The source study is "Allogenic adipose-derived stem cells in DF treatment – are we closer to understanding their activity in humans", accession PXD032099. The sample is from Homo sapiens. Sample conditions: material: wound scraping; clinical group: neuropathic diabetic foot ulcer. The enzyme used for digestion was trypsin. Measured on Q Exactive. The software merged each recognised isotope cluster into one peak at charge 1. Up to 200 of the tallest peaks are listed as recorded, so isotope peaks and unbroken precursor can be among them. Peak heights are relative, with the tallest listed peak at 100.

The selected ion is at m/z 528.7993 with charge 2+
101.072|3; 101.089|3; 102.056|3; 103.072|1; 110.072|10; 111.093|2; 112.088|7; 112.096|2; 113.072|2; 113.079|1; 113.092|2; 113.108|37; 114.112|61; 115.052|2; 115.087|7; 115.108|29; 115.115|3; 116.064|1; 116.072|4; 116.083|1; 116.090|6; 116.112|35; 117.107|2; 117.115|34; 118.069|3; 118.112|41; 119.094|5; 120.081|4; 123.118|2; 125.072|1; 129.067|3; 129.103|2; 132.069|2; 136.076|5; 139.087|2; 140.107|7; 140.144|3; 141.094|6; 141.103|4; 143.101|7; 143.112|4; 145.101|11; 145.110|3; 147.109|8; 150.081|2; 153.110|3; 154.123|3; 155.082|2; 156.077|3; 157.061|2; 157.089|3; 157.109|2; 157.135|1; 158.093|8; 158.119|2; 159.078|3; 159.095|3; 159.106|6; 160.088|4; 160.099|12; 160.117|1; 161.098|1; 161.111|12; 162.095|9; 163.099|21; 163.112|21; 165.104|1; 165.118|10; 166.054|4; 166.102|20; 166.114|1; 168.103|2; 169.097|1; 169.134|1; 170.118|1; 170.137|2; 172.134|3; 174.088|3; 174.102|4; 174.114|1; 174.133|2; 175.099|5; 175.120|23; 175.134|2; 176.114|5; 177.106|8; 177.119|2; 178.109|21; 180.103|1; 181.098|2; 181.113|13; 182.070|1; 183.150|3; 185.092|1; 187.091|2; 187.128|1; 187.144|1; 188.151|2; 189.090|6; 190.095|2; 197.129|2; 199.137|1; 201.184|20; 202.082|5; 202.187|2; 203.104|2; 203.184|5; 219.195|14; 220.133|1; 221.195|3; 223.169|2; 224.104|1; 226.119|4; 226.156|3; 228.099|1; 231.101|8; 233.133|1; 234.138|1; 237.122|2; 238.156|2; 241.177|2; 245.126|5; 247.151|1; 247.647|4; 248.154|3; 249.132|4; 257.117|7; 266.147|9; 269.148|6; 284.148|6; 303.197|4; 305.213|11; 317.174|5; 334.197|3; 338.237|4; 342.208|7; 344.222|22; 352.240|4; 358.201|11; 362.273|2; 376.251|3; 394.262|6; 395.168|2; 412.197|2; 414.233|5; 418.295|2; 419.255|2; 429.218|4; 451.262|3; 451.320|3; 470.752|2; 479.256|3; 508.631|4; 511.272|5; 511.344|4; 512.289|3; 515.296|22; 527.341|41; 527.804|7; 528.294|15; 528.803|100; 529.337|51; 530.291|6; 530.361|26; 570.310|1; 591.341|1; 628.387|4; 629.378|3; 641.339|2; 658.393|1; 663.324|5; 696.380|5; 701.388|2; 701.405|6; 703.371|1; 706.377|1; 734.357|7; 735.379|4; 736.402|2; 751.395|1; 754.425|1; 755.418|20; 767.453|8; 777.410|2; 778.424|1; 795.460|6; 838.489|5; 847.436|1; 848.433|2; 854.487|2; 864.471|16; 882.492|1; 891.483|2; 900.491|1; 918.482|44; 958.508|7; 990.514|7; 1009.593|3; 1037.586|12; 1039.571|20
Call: NSARLPGVSR
Confidence in the match: 0.80
Precursor neutral mass: 1055.584 Da
Peak annotations:
175.120 y1+
515.296 y5+
628.387 y6+
202.082 b2+
429.218 b4+
696.380 b7+
795.460 b8+
882.492 b9+
157.109 y1-H2O+
158.093 y1-NH3+
767.453 y7-NH3+
838.489 y8-NH3+
419.255 y8-H2O++
412.197 b4-NH3+
778.424 b8-NH3+
864.471 b9-H2O+
174.088 a2+
245.126 a3+
854.487 a9+
528.803 precursor++
112.088 imm. R-NH3